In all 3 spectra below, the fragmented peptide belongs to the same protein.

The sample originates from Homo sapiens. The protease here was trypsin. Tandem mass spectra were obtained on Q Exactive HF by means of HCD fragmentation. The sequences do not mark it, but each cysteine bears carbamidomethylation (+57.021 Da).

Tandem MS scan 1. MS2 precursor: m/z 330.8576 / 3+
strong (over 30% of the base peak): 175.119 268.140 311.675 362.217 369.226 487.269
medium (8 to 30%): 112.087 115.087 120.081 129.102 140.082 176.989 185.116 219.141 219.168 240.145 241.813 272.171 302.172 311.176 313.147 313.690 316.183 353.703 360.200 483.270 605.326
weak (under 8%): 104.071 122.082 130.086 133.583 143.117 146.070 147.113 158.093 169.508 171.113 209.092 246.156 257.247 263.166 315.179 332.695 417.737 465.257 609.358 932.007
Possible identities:
- (-17.03)-QRPTRPPR, high, 99%
Interpreted peaks:
175.12: y1
272.17: y2
369.23: y3
185.12: y3(2+)
263.17: y4(2+)
313.69: y5(2+)
362.22: y6(2+)
241.81: y6(3+)
268.14: b2
311.68: b5(2+)
360.20: b6(2+)
158.09: y1-NH3
353.70: y6-NH3(2+)
240.15: a2
112.09: immonium R-NH3

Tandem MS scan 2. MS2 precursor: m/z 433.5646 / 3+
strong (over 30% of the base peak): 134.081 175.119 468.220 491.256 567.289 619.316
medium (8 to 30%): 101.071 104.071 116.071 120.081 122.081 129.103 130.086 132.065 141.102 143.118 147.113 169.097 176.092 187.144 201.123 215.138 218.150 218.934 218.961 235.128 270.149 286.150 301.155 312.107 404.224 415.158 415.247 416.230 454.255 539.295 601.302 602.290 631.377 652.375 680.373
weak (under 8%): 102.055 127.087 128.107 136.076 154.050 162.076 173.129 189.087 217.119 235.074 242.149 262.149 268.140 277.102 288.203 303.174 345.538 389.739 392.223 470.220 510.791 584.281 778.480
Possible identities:
- (-17.03)-QRAEVLQSTQR, high, 99%
Interpreted peaks:
175.12: y1
303.17: y2
404.22: y3
491.26: y4
619.32: y5
268.14: b2
468.22: b4
567.29: b5
680.37: b6
286.15: y2-NH3
601.30: y5-H2O
602.29: y5-NH3
301.16: y5-H2O(2+)
539.30: a5
652.38: a6
189.09: int. ST
242.15: int. LQ
101.07: immonium Q
102.06: immonium E

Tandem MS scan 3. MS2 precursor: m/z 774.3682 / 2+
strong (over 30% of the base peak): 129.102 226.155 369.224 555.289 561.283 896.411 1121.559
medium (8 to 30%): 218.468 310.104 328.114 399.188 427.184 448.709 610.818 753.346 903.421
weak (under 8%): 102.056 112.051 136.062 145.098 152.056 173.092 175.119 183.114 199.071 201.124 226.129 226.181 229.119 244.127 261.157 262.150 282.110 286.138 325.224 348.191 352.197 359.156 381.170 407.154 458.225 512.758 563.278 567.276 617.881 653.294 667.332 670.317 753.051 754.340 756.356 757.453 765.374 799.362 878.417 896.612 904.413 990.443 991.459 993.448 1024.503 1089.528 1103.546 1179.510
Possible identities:
- (-17.03)-QSEVPKPEDGEPPR, high, 99%
Interpreted peaks:
175.12: y1
369.22: y3
555.29: y5
670.32: y6
799.36: y7
896.41: y8
448.71: y8(2+)
1024.50: y9
512.76: y9(2+)
1121.56: y10
561.28: y10(2+)
610.82: y11(2+)
199.07: b2
328.11: b3
427.18: b4
878.42: b8
993.45: b9
1179.51: b11
352.20: y3-NH3
653.29: y6-NH3
1103.55: y10-H2O
310.10: b3-H2O
399.19: a4
765.37: parent-H2O(2+)
201.12: int. EV-CO
226.16: int. PK
229.12: int. EV
325.22: int. VPK
567.28: int. PKPED
102.06: immonium E

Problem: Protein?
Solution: Protein PRRC2C (PRRC2C, Q9Y520).